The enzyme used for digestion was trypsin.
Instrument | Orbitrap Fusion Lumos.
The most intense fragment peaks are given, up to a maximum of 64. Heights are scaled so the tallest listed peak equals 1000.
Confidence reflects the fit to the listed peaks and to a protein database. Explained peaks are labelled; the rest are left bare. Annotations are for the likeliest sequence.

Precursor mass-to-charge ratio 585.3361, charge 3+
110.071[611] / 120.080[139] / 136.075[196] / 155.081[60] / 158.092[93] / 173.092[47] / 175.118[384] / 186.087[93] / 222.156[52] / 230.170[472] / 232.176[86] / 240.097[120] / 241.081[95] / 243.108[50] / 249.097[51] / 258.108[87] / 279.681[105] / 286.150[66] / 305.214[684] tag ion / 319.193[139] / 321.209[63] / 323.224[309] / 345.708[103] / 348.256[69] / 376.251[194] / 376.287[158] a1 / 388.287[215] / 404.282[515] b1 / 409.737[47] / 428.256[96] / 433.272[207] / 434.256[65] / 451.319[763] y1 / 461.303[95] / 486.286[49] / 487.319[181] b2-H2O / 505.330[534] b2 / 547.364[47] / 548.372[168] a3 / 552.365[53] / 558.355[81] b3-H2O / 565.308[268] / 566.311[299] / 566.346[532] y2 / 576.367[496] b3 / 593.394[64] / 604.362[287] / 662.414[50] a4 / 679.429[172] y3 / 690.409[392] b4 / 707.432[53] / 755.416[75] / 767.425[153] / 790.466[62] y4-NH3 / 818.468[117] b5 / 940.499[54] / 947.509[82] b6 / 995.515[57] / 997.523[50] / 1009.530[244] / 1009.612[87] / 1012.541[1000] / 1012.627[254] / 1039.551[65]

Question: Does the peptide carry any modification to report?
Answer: Yes, specifically a TMTpro tag on the N-terminus and a TMTpro tag on K10.

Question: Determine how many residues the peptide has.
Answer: The peptide has 10 residues.

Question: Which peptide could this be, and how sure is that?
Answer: [TMTpro]-VTANQEQIDK[TMTpro] (almost certain, 99%)

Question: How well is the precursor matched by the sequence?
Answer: The mass error is -0.1 ppm, as the calculated m/z is 585.3362.